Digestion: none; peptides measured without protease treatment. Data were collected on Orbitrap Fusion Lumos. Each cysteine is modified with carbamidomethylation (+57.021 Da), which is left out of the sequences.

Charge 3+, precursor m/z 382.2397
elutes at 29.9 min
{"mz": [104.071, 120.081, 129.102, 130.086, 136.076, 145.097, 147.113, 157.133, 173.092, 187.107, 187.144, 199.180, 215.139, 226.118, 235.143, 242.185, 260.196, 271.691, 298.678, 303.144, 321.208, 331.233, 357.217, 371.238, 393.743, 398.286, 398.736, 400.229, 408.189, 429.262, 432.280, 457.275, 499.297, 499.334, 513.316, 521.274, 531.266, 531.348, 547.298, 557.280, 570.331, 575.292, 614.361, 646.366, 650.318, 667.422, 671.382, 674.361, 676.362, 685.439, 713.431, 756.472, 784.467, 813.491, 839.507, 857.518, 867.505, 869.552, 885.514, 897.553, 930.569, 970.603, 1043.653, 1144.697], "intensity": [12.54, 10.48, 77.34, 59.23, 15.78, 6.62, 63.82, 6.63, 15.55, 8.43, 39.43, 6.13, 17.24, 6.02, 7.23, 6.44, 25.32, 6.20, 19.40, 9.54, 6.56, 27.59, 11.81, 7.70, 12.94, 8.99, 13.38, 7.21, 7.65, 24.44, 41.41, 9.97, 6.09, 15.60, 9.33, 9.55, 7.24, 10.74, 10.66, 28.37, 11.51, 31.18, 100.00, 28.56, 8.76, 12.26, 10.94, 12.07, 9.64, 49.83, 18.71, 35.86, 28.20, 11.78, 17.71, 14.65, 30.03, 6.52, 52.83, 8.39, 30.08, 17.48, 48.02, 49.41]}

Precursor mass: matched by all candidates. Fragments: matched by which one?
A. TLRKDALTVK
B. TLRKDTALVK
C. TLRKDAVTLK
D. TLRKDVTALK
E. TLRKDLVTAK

D

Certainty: high, 99%
Fragment annotation: y1 147.113, y2 260.196, y3 331.233, y4 432.280, y5 531.348, y8 930.569, y9 1043.653, b2 215.139, b3 371.238, b4 499.334, b5 614.361, b6 713.431, b6++ 357.217, b8 885.514, y1-H2O 129.102, y1-NH3 130.086, y2-H2O 242.185, y8-NH3++ 457.275, b5-H2O++ 298.678, b7-H2O++ 398.736, b8-H2O 867.505, a2 187.144, a8 857.518, parent 1144.697, int TA-CO 145.097, int TA 173.092, int LRK 398.286, int RKD 400.229, int RKDV 499.297, int LRKD 513.316